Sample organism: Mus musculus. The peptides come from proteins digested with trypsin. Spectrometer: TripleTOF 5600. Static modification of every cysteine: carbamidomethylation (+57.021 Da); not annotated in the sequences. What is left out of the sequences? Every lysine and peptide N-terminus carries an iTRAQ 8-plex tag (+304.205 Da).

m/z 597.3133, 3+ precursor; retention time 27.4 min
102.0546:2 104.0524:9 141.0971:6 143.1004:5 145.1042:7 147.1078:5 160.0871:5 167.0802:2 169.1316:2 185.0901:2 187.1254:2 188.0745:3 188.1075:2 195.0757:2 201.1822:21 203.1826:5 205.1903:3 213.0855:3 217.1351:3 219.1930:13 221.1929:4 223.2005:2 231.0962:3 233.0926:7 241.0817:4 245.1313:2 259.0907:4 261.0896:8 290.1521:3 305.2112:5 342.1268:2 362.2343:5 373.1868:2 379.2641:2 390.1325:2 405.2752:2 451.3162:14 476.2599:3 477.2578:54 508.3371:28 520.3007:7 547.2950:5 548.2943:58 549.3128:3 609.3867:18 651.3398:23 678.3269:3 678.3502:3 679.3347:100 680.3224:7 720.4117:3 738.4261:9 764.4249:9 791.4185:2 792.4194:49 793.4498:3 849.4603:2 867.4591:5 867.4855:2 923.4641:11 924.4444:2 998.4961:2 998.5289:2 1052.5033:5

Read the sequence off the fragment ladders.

The precursor has m/z 597.3133 and charge 3+, which gives a neutral mass of 1788.918 Da.

y ladder from the C-terminus, baseline water + proton = 19.018:
y1 451.3162: +432.2984 = K(+304.21)
y2 508.3371: +57.0209 = G
y3 609.3867: +101.0496 = T
y4 738.4261: +129.0394 = E
Interval from the last y ion to the full peptide (MH+): 1051.50 = an unresolved gap

b ladder, read from the N-terminal end, beginning with a proton (1.007):
b1 362.2343: +361.2270 = G with the terminal +304.21
b2 477.2578: +115.0235 = D
b3 548.2943: +71.0365 = A
b4 679.3347: +131.0404 = M
b5 792.4194: +113.0847 = L/I
b6 923.4641: +131.0447 = M
b7 1052.5033: +129.0392 = E

The matched sequence, GDAMIMEETGK, has a theoretical mass of 1788.921 Da. The mass differences alone cannot distinguish L from I.

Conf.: high, 99%
What each peak is: {"679.3347": "b4", "548.2943": "b3", "477.2578": "b2", "792.4194": "b5", "508.3371": "y2", "651.3398": "a4", "609.3867": "y3", "451.3162": "y1", "923.4641": "b6", "738.4261": "y4", "764.4249": "a5", "104.0524": "immonium M", "261.0896": "internal ME", "520.3007": "a3", "233.0926": "internal ME-28", "1052.5033": "b7", "362.2343": "b1", "547.2950": "y7-18(2+)", "305.2112": "whole tag", "241.0817": "internal EE-18", "259.0907": "internal EE", "720.4117": "y4-18", "217.1351": "internal MI-28", "231.0962": "internal ET", "213.0855": "internal ET-18", "390.1325": "internal MEE", "849.4603": "y5-18", "245.1313": "internal MI", "102.0546": "immonium E"}